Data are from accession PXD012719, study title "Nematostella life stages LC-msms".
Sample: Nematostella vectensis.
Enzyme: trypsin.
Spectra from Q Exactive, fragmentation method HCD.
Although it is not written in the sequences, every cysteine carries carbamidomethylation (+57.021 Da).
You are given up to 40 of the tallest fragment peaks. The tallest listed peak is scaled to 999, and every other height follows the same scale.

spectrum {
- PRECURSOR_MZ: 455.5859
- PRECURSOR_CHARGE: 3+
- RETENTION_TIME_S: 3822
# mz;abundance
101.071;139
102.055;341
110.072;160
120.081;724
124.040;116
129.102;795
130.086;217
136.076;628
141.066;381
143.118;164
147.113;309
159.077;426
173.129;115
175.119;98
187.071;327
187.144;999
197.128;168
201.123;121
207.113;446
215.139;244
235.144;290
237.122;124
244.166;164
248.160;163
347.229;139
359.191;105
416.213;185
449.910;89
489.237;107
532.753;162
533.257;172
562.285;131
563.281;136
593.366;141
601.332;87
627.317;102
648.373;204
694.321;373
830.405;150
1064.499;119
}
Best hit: KISDEIKEFAGK, 0.60
Marked peaks: 129.102 -> y1-H2O; 120.081 -> imm(F); 102.055 -> imm(E); 147.113 -> y1; 130.086 -> y1-NH3; 562.285 -> y10++; 449.910 -> p-NH3+++